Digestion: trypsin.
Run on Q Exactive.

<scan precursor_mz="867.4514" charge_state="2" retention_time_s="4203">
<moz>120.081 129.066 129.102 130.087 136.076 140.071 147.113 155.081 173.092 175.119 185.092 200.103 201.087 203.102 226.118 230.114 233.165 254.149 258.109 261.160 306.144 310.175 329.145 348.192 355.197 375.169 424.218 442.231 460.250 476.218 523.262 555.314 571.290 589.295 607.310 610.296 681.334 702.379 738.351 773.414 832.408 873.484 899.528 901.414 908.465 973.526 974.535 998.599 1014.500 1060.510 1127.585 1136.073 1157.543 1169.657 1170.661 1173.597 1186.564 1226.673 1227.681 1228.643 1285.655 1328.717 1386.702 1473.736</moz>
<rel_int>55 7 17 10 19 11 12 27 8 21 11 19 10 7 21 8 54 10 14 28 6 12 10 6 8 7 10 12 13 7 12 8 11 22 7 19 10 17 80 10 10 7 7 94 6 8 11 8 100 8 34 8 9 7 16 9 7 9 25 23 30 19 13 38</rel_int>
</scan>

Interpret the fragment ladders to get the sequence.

Precursor neutral mass is 1732.888 Da (m/z 867.4514, charge state 2+).

y series, read from the C-terminus, beginning at water plus a proton (19.018):
y1 175.119: +156.101 = R
y ion 523.262: +348.143 = unidentified residues
y ion 610.296: +87.034 = S
y ion 681.334: +71.038 = A
y ion 738.351: +57.017 = G
y ion 901.414: +163.063 = Y
y ion 1014.500: +113.086 = L/I
y ion 1127.585: +113.085 = L/I
y ion 1228.643: +101.058 = T
y ion 1285.655: +57.012 = G
y ion 1386.702: +101.047 = T
y ion 1473.736: +87.034 = S
Between the last y ion and the whole peptide (MH+): 260.16 = a gap consistent with F + L/I

Start at 1.007 (a proton) and follow the b series from the N-terminus:
b2 261.160: +260.153 = a gap consistent with F + L/I
b3 348.192: +87.032 = S
b ion 607.310: +259.118 = a gap consistent with C(+57.02) + V, or K + M, or M + Q

The steps fix (260.153 Da)STGTLLYGAS(348.143 Da)R, where a mass stands for residues that they leave open. L is written for L/I.

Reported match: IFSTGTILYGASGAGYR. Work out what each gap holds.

260.153 = IF (calculated 260.152)
348.143 = GAGY (calculated 348.143)
Calculated mass 1732.878 Da; observed 1732.888 Da.

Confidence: 0.90
What each peak is: 1014.500 (y10), 901.414 (y9), 738.351 (y8), 120.081 (imm. F), 233.165 (a2), 1473.736 (y15), 1127.585 (y11), 1285.655 (y13), 261.160 (b2), 1228.643 (y12), 589.295 (b6-H2O), 175.119 (y1), 136.076 (imm. Y), 610.296 (y6), 702.379 (b7-H2O), 1386.702 (y14), 523.262 (y5), 681.334 (y7), 129.066 (GA internal), 607.310 (b6), 348.192 (b3)